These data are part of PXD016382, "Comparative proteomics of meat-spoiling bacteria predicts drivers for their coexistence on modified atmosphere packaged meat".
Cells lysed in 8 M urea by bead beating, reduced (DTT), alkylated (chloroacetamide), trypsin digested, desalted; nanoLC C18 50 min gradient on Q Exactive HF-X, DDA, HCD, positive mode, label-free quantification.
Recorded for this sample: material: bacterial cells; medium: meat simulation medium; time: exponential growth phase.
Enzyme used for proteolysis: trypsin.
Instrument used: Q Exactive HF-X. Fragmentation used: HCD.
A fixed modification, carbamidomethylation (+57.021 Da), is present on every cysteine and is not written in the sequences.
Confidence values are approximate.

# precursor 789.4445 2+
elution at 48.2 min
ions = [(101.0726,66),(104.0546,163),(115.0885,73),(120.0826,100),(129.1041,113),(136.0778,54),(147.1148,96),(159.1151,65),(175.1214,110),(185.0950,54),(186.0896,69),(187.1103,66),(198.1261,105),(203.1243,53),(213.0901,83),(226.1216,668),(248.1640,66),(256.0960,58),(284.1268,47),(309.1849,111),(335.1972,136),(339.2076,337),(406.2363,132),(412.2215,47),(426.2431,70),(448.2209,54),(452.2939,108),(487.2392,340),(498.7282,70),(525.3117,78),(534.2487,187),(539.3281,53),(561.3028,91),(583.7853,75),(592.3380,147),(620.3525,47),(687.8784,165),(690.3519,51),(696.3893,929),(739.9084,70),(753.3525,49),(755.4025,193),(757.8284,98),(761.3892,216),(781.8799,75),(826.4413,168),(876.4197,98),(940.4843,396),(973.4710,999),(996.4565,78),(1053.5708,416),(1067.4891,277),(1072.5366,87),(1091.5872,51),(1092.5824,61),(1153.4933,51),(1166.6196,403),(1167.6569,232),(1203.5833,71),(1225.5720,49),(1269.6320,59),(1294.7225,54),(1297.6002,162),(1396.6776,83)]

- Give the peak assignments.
  imm Q = 101.0726, y1-H2O = 129.1041, imm Y = 136.0778, y1 = 147.1148, a2 = 159.1151, b2 = 187.1103, y2 = 248.1640, y3 = 335.1972, int PQL = 339.2076, y4 = 406.2363, b4 = 412.2215, int SPQL = 426.2431, int PQLL = 452.2939, b5 = 525.3117, y6 = 592.3380, y13-NH3²⁺ = 687.8784, y13²⁺ = 696.3893, y14²⁺ = 739.9084, y7 = 755.4025, y8 = 826.4413, y9 = 940.4843, y10 = 1053.5708, y12 = 1294.7225

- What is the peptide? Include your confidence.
  VSPQLLNAYSVASTK (confidence 99%)

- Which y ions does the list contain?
  y1, y2, y3, y4, y6, y7, y8, y9, y10, y12, y13 and y14.